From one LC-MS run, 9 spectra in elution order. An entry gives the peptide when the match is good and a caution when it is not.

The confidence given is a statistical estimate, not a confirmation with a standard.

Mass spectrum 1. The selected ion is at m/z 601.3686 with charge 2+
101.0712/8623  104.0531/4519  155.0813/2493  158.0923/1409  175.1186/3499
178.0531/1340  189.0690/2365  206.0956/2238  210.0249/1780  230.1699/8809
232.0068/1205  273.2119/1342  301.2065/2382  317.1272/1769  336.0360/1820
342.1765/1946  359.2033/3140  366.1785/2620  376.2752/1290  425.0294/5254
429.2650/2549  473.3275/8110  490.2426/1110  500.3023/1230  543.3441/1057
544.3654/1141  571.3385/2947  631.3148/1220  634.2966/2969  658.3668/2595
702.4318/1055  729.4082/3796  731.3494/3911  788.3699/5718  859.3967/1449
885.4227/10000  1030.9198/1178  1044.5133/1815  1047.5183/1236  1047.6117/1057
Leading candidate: [TMT6plex]-AQSAAAPK[TMT6plex]
Probability: 25%
Peak annotations: 101.07: immonium Q, 230.17: tag ion, 273.21: a1, 301.21: b1, 376.28: y1, 429.27: b2, 473.33: y2, 544.37: y3, 658.37: b5, 729.41: b6

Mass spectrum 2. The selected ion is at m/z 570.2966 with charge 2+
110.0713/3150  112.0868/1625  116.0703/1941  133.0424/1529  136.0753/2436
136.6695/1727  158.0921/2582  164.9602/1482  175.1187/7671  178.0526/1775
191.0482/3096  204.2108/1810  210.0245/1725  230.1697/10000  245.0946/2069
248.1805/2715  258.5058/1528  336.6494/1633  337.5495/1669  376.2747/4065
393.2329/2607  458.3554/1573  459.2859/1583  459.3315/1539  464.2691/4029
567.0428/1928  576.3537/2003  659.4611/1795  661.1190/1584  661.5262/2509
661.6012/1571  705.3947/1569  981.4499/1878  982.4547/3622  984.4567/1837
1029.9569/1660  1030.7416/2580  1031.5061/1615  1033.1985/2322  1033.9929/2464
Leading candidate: [TMT6plex]-YAINNC[Carbamidomethyl]R
Probability: 35%
Peak annotations: 112.09: immonium R-NH3, 133.04: immonium C(cam), 136.08: immonium Y, 158.09: y1-NH3, 175.12: y1, 230.17: tag ion, 393.23: b1, 464.27: b2

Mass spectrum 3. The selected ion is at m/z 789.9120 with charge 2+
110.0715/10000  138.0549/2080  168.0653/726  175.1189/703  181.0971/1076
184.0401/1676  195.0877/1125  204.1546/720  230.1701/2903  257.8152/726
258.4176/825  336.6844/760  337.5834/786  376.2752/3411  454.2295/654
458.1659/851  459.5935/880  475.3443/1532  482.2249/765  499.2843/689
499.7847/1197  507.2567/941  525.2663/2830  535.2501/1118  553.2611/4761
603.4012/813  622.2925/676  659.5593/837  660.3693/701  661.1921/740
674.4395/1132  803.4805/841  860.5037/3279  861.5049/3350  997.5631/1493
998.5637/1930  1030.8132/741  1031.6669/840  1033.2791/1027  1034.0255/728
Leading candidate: no reliable match

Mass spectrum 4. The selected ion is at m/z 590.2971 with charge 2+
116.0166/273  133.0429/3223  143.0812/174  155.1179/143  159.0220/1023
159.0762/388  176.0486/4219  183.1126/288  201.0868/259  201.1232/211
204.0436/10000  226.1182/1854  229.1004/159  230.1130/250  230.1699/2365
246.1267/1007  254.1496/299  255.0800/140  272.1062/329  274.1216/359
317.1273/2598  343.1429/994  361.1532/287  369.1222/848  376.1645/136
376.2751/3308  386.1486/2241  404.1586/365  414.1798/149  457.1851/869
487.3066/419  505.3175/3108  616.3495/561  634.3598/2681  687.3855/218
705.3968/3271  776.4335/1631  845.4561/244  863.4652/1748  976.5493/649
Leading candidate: [Acetyl]-MERSEEK[TMT6plex]
Probability: 50%
Peak annotations: 230.17: tag ion, 376.28: y1, 487.31: y2-H2O, 505.32: y2, 616.35: y3-H2O, 634.36: y3

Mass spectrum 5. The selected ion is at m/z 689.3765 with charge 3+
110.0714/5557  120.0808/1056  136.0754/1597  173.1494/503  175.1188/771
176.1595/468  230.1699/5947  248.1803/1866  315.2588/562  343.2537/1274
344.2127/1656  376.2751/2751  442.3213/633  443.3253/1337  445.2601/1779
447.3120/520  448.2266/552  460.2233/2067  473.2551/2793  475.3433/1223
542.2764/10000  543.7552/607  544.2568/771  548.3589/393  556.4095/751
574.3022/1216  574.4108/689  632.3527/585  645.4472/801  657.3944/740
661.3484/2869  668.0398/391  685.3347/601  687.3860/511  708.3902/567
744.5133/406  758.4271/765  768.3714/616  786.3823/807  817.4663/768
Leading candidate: unknown

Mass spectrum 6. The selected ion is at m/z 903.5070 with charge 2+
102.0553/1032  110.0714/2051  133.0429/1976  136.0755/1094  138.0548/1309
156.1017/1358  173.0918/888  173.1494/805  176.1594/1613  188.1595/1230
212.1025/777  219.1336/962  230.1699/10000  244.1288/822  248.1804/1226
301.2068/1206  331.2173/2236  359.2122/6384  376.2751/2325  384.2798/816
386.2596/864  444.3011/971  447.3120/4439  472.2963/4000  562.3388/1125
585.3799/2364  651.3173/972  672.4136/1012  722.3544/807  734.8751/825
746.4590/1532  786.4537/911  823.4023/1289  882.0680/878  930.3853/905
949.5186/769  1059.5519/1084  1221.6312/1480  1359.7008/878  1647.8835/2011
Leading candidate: no reliable match

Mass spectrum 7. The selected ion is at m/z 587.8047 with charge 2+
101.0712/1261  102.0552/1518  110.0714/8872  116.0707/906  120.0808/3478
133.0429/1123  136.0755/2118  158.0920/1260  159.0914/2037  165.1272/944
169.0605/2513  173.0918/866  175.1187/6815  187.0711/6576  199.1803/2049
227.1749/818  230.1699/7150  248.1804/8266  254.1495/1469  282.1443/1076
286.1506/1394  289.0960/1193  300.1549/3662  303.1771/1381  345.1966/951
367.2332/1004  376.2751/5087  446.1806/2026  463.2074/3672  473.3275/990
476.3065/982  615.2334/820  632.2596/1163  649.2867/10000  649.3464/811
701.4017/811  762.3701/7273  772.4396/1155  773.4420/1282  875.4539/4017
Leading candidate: no peptide assigned

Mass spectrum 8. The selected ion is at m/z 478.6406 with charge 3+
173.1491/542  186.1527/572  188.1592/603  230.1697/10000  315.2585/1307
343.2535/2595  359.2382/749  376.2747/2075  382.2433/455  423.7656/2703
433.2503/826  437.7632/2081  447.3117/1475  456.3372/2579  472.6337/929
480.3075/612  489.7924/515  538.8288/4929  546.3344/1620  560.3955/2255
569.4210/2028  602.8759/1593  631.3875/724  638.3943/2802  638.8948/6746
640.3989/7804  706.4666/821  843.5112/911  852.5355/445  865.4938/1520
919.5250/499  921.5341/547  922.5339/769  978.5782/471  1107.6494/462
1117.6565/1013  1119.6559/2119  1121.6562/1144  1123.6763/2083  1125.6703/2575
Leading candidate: [TMT6plex]-LLLDNFLK[TMT6plex]
Probability: 35%
Peak annotations: 230.17: tag ion, 315.26: a1, 343.25: b1, 376.27: y1, 433.25: y5(2+), 456.34: b2, 472.63: precursor-H2O(3+), 489.79: y6(2+), 546.33: y7(2+), 569.42: b3, 865.49: y5, 978.58: y6

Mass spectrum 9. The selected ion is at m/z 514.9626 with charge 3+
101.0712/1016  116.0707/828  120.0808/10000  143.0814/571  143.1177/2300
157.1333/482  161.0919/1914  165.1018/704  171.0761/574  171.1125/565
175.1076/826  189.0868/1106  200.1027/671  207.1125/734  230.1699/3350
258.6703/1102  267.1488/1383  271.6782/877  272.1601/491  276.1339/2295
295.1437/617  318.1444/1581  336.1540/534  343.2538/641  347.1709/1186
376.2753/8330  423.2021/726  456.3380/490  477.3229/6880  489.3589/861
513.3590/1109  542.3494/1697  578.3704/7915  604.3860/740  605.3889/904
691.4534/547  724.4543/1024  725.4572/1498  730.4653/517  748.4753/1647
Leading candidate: unknown

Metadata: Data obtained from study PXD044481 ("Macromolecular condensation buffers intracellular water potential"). Source organism: Mus musculus. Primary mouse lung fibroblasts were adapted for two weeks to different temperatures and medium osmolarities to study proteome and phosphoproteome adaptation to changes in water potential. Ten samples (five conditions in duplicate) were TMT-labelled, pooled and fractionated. The sample: material: primary lung fibroblasts; tmt channels: control, hypoosmotic, hyperosmotic, low temperature, high temperature (duplicates) mixed in one run. Cleavage enzyme: trypsin. MS instrument: Q Exactive | fragmentation: HCD.